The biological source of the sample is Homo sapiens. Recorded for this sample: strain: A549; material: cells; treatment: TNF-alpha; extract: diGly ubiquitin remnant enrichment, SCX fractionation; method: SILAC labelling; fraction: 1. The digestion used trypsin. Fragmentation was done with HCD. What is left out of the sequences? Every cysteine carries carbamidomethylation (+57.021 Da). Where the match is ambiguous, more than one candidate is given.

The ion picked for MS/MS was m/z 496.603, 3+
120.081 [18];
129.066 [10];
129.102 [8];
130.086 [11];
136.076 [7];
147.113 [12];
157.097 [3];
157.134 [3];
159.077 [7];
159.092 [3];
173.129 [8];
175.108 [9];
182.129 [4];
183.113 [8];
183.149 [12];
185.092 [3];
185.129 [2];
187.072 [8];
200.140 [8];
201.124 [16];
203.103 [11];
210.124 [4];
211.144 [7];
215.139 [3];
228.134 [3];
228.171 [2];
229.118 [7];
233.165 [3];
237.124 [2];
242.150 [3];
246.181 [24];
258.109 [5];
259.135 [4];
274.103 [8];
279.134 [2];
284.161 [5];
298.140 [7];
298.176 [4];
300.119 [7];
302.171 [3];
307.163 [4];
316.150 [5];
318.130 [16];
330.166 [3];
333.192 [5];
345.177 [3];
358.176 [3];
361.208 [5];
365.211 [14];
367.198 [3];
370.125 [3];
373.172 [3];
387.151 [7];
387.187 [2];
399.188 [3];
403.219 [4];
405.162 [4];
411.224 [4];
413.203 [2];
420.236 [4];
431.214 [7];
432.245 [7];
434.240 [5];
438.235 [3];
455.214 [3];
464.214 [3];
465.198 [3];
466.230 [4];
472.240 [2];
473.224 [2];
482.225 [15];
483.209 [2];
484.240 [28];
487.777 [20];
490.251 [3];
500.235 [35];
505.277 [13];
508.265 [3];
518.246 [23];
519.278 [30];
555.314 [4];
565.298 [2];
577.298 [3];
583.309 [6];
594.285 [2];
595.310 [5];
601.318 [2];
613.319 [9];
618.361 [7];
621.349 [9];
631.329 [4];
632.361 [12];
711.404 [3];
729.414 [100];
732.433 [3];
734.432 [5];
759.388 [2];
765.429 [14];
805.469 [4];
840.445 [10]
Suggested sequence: TTDLSIQPLSADVK, high
Monoisotopic mass: 1486.7879 Da; Bonds covered: 12 of 13; Protein: Protein AHNAK2 (AHNAK2, Q8IVF2); Precursor neutral mass: 1486.787 Da; Residues the ladder does not order: none
Peak assignments:
y1-H2O: 129.102
y1-NH3: 130.086
y1: 147.113
internal-SA: 159.077
internal-LS-CO: 173.129
a2: 175.108
internal-LS-H2O: 183.113
internal-PL-CO: 183.149
b2-H2O: 185.092
internal-AD: 187.072
internal-LS: 201.124
b2: 203.103
internal-PL: 211.144
y2-H2O: 228.171
internal-DL: 229.118
internal-IQ: 242.150
y2: 246.181
internal-SAD: 274.103
internal-DLS-H2O: 298.140
internal-PLS: 298.176
b3-H2O: 300.119
internal-DLS: 316.150
b3: 318.130
internal-TDL: 330.166
y3: 361.208
y7++: 365.211
internal-SADV: 373.172
internal-LSAD: 387.187
a4: 403.219
b4-H2O: 413.203
y8-H2O++: 420.236
b4: 431.214
y4: 432.245
internal-PLSAD: 484.240
a5: 490.251
b5-H2O: 500.235
b5: 518.246
y5: 519.278
internal-PLSADV: 583.309
b6-H2O: 613.319
b6: 631.329
y6: 632.361
y7-H2O: 711.404
y7: 729.414
b7: 759.388
y8-NH3: 840.445